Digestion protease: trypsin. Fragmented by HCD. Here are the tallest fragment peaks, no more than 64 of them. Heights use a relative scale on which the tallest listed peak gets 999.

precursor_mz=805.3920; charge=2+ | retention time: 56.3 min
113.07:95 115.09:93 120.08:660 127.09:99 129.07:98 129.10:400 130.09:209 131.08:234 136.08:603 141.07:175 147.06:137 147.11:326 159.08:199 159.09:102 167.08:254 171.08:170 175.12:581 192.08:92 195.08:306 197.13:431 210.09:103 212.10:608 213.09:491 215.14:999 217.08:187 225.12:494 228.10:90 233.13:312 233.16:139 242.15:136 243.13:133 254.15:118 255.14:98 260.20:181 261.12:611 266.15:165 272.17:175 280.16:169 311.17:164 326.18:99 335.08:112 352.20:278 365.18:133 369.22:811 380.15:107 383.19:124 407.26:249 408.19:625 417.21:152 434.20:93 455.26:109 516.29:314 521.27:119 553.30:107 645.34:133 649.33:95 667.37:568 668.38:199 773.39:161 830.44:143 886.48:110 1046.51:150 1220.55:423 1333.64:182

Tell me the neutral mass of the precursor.
Take the m/z, subtract 1.00728, multiply what remains by 2, and you get 1608.769 Da.

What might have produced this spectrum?
ELGTSEYYPYFIK, high

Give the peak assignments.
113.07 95 ?
115.09 93 ?
120.08 660 imm F
127.09 99 ?
129.07 98 ?
129.10 400 y1-H2O
130.09 209 y1-NH3
131.08 234 ?
136.08 603 imm Y
141.07 175 ?
147.06 137 ?
147.11 326 y1
159.08 199 ?
159.09 102 ?
167.08 254 ?
171.08 170 ?
175.12 581 ?
192.08 92 ?
195.08 306 ?
197.13 431 ?
210.09 103 ?
212.10 608 ?
213.09 491 ?
215.14 999 a2
217.08 187 ?
225.12 494 b2-H2O
228.10 90 ?
233.13 312 ?
233.16 139 ?
242.15 136 ?
243.13 133 b2
254.15 118 ?
255.14 98 ?
260.20 181 y2
261.12 611 ?
266.15 165 ?
272.17 175 ?
280.16 169 ?
311.17 164 ?
326.18 99 ?
335.08 112 ?
352.20 278 ?
365.18 133 ?
369.22 811 ?
380.15 107 int(SEY)
383.19 124 b4-H2O
407.26 249 y3
408.19 625 int(PYF)
417.21 152 ?
434.20 93 ?
455.26 109 ?
516.29 314 ?
521.27 119 int(PYFI)
553.30 107 y4-NH3
645.34 133 ?
649.33 95 ?
667.37 568 ?
668.38 199 ?
773.39 161 ?
830.44 143 y6
886.48 110 ?
1046.51 150 ?
1220.55 423 ?
1333.64 182 ?

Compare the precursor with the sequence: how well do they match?
Compared with the calculated m/z (805.3929), the error amounts to -1.1 ppm.

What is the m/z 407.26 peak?
m/z 407.26 is assigned as y3, that is, the last 3 residues (FIK), charge 1+.

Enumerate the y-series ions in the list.
y1, y2, y3 and y6.

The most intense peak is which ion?
m/z 215.14 represents a2, namely the first 2 residues (EL), charge 1+, minus CO.